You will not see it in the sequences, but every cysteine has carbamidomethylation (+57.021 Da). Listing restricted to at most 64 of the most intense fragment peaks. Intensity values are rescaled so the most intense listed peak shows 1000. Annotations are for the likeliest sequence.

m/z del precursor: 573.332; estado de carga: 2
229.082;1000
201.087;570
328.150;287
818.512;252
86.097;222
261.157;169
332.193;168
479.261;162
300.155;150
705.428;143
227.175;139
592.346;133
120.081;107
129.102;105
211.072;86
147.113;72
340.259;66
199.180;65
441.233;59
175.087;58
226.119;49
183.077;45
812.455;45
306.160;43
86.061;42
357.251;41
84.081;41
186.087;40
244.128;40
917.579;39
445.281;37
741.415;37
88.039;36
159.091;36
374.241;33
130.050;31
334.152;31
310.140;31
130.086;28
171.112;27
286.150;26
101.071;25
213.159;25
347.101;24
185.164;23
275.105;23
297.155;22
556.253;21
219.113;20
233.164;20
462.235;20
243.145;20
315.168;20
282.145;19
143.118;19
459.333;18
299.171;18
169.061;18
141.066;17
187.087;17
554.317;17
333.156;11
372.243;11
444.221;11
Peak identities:
* 147.113 = y1
* 261.157 = y2
* 332.193 = y3
* 479.261 = y4
* 592.346 = y5
* 705.428 = y6
* 818.512 = y7
* 917.579 = y8
* 229.082 = b2
* 328.150 = b3
* 441.233 = b4
* 554.317 = b5
* 129.102 = y1-18
* 130.086 = y1-17
* 243.145 = y2-18
* 244.128 = y2-17
* 315.168 = y3-17
* 462.235 = y4-17
* 211.072 = b2-18
* 310.140 = b3-18
* 130.050 = a1
* 201.087 = a2
* 300.155 = a3
* 143.118 = internal AV-28
* 171.112 = internal AV
* 185.164 = internal VL-28
* 186.087 = internal AN
* 199.180 = internal LL-28
* 213.159 = internal VL
* 219.113 = internal FA
* 227.175 = internal LL
* 333.156 = internal FAN
* 340.259 = internal LLL
* 374.241 = internal LLF
* 445.281 = internal LLFA
* 84.081 = imm K-17
* 86.097 = imm L/I
* 88.039 = imm D
* 120.081 = imm F
Best hit: [+42.0106]-DAVLLLFANK (fair, 80%)
Measured neutral mass: 1144.649 Da

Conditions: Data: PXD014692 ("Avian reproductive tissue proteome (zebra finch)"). The sample comes from Taeniopygia guttata. Sample details: run type: fraction series; extract: RIPA buffer protein extract, SDS-PAGE in-gel tryptic digest. Proteins were proteolysed with trypsin. The mass spectrometer used was Q Exactive, with HCD as the fragmentation method.